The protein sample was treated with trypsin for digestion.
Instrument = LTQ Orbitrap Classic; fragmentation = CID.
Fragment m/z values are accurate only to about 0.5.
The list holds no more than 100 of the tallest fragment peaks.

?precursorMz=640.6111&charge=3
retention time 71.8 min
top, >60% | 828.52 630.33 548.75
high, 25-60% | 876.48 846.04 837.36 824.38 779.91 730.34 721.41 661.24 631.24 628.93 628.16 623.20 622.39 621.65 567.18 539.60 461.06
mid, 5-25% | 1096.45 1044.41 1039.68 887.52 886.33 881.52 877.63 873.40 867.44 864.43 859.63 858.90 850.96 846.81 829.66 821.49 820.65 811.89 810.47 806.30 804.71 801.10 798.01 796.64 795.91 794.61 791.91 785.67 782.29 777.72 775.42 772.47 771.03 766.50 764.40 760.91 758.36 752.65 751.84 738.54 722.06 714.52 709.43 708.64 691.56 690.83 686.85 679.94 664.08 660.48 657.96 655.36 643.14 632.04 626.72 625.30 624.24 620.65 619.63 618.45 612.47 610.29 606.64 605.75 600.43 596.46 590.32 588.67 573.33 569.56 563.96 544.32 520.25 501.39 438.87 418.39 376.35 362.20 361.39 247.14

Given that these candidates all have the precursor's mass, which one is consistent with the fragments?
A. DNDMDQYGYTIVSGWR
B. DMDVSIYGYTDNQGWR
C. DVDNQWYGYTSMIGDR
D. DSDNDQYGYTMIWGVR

(B)

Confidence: very strong
Peak identities: 361.39 y2; 418.39 y3; 660.48 y5; 775.42 y6; 876.48 y7; 1096.45 y9; 548.75 y9^2; 630.33 y10^2; 686.85 y11^2; 730.34 y12^2; 779.91 y13^2; 837.36 y14^2; 247.14 b2; 362.20 b3; 461.06 b4; 661.24 b6; 824.38 b7; 881.52 b8; 1044.41 b9; 573.33 b10^2; 751.84 b13^2; 873.40 b15^2; 520.25 y8^2 or a5; 877.63 y7 13C